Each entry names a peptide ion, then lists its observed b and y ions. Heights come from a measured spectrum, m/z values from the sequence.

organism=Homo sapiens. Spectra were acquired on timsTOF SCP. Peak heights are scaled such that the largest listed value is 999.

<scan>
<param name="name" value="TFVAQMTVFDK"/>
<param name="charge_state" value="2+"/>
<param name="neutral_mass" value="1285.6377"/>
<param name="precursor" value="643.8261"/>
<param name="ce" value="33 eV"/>
<mz>249.123 348.192 409.208 419.229 508.277 609.324 678.328 740.365 868.423 939.460 1038.529</mz>
<height>999 693 558 720 513 576 99 405 990 504 423</height>
<assignment>"b2" "b3" "y3" "b4" "y4" "y5" "b6" "y6" "y7" "y8" "y9"</assignment>
</scan>

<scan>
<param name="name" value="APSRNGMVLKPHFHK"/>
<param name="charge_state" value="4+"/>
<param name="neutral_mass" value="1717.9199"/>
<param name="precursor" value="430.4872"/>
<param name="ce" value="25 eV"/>
<mz>284.172 333.180 397.227 407.205 431.240 526.273 568.299 583.295 597.334 665.352 714.335 718.385 732.406 793.447 813.404 906.531 926.488</mz>
<height>641 827 999 579 627 475 792 861 703 469 262 496 413 310 606 172 503</height>
<assignment>"y2" "y5²⁺" "y6²⁺" "b8²⁺" "y3" "b5" "y4" "b6" "y10²⁺" "y5" "b7" "b13²⁺" "y12²⁺" "y6" "b8" "y7" "b9"</assignment>
</scan>

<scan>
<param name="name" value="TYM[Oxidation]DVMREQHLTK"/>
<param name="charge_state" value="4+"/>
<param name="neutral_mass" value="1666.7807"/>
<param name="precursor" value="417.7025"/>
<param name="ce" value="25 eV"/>
<mz>248.160 265.118 361.245 498.303 521.777 571.311 628.824 913.391</mz>
<height>714 744 754 999 644 485 410 265</height>
<assignment>"y2" "b2" "y3" "y4" "y8²⁺" "y9²⁺" "y10²⁺" "b7"</assignment>
</scan>

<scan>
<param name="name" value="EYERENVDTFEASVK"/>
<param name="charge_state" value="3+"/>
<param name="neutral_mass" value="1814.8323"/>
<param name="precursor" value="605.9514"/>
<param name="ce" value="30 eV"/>
<mz>246.181 293.113 333.213 340.684 391.208 404.250 411.175 460.709 518.223 533.293 578.257 680.361 697.849 707.299 762.370 781.409 821.342 843.902 896.436 920.411 995.504 1035.438 1136.485</mz>
<height>45 250 595 524 719 739 529 789 110 854 455 864 465 609 609 854 824 350 999 115 135 470 275</height>
<assignment>"y2" "b2" "y3" "y6²⁺" "y7²⁺" "y4" "b6²⁺" "b7²⁺" "b8²⁺" "y5" "b4" "y6" "y12²⁺" "b5" "y13²⁺" "y7" "b6" "y14²⁺" "y8" "b7" "y9" "b8" "b9"</assignment>
</scan>

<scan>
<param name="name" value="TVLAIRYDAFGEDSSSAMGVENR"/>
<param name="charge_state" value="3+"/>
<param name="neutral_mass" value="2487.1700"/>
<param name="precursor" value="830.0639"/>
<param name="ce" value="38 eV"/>
<mz>314.207 385.245 418.204 432.206 517.273 519.238 574.294 576.751 654.430 705.335 769.878 776.372 856.910 863.404 932.520 950.436 1003.557 1037.468 1152.495</mz>
<height>893 999 536 575 268 502 508 112 262 553 553 491 871 357 514 318 162 285 586</height>
<assignment>"b3" "b4" "y3" "y8²⁺" "y4" "y10²⁺" "y5" "y11²⁺" "b6" "y6" "b14²⁺" "y7" "b16²⁺" "y8" "b8" "y9" "b9" "y10" "y11"</assignment>
</scan>

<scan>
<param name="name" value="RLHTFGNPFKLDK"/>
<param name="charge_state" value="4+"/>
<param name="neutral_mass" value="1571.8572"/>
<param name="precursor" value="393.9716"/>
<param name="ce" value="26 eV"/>
<mz>262.140 328.187 356.698 375.224 407.251 413.720 503.319 508.299 650.387 712.389 747.440 826.432</mz>
<height>327 999 397 356 473 812 415 292 345 362 514 339</height>
<assignment>"y2" "b5²⁺" "b6²⁺" "y3" "b3" "b7²⁺" "y4" "b4" "y5" "b6" "y6" "b7"</assignment>
</scan>

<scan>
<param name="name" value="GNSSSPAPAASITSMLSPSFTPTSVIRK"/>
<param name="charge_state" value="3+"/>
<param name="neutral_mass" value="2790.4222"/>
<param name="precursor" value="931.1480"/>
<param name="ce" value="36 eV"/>
<mz>259.104 346.136 433.168 530.221 601.258 616.854 660.370 769.348 927.417 1040.501 1096.093 1131.612 1141.548 1180.138 1223.654</mz>
<height>999 649 569 379 693 605 962 314 168 66 759 897 868 394 715</height>
<assignment>"b3" "b4" "b5" "b6" "b7" "y11²⁺" "y12²⁺" "b9" "b11" "b12" "y21²⁺" "y22²⁺" "b13" "y23²⁺" "y24²⁺"</assignment>
</scan>

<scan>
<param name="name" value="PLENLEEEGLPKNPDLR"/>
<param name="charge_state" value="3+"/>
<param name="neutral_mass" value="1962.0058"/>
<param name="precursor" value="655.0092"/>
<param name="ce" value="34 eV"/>
<mz>211.144 288.203 340.187 371.714 420.240 454.230 476.782 500.283 505.293 567.314 569.814 614.326 634.336 696.356 698.857 732.372 742.421 755.399 812.420 825.399 838.412 839.473 876.942 933.484 952.557 954.441 1009.579 1011.463 1124.547 1138.621 1267.664</mz>
<height>291 999 441 186 756 306 234 351 300 222 252 726 543 474 330 528 852 324 339 216 660 897 420 297 105 237 261 231 195 210 171</height>
<assignment>"b2" "y2" "b3" "y6²⁺" "y7²⁺" "b4" "y8²⁺" "y4" "y9²⁺" "b5" "y10²⁺" "y5" "y11²⁺" "b6" "y12²⁺" "b13²⁺" "y6" "y13²⁺" "y14²⁺" "b7" "b15²⁺" "y7" "y15²⁺" "y16²⁺" "y8" "b8" "y9" "b9" "b10" "y10" "y11"</assignment>
</scan>